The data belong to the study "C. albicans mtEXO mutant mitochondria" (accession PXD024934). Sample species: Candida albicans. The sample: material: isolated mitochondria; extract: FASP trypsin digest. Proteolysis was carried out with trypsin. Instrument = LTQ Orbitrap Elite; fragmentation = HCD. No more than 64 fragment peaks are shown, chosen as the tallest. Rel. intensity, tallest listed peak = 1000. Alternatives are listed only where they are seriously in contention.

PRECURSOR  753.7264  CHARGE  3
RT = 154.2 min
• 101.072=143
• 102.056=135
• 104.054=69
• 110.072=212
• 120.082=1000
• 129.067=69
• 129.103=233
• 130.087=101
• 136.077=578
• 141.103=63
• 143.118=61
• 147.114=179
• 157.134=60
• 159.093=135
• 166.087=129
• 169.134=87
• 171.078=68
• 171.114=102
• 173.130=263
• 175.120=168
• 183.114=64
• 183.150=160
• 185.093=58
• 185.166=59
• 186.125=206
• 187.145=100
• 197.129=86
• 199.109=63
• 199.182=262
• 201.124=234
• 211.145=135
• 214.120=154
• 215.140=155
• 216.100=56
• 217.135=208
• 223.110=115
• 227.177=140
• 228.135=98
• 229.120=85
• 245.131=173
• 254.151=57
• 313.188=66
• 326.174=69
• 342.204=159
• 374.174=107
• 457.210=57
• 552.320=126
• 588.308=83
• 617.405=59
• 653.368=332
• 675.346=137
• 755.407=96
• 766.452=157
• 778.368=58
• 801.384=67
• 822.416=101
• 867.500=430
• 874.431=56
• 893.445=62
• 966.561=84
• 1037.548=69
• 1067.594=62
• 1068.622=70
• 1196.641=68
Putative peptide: LLDMTSGTPFETVTLTTLYR
Chance of being right: 0.99
Modified residues: none; Calculated monoisotopic mass: 2258.1504 Da; Precursor mass error: +3.1 ppm; Intensity explained: 60%; Bond coverage: 9 of 19; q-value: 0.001; Observed mass: 2258.157 Da
Fragment ions:
102.056 immonium E
104.054 immonium M
120.082 immonium F
136.077 immonium Y
171.114 internal-TP-28
173.130 internal-TV-28
175.120 y1
183.114 internal-TV-18
187.145 internal-TL-28
197.129 internal-TL-18
199.109 internal-TP
199.182 a2
201.124 internal-TV
215.140 internal-TL
217.135 internal-PF-28
227.177 b2
229.120 internal-LD
245.131 internal-PF
342.204 b3
374.174 internal-PFE
552.320 y4
653.368 y5
766.452 y6
801.384 b8-18
867.500 y7
966.561 y8
1196.641 y10